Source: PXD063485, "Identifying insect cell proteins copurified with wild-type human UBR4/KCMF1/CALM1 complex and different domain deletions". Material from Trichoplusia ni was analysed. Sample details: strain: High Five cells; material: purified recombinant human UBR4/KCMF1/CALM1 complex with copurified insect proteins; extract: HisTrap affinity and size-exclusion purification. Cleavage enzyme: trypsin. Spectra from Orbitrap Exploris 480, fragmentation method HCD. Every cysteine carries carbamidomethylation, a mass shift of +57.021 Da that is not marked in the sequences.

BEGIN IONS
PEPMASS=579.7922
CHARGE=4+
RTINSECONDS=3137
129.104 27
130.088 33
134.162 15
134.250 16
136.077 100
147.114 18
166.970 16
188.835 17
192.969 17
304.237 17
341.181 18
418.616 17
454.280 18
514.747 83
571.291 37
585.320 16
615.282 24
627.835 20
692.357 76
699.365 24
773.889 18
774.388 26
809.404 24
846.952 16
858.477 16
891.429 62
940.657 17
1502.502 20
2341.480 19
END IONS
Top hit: EREAELYHILEYANMHGLK (secure)
PTMs: none
Chemical formula: C103H158N28O31S
Monoisotopic mass: 2315.1369 Da
Mass error: +1.2 ppm
Source protein: RB1-inducible coiled-coil protein 1 isoform X1 (LOC113501058, A0A7E5WB03)
Residues: 366-384
Taxon: Trichoplusia ni
Stretches of unproven order: E1-E5, L6-Y7, H16-L18
Peak identities:
129.104,y1-H2O
130.088,y1-NH3
136.077,imm Y
147.114,y1
454.280,y4
514.747,b8 2+
571.291,b9 2+
585.320,y5
615.282,b5
627.835,b10 2+
692.357,b11 2+
699.365,y6
773.889,b12 2+
774.388,b12 2+ iso1
809.404,b13 2+
891.429,b7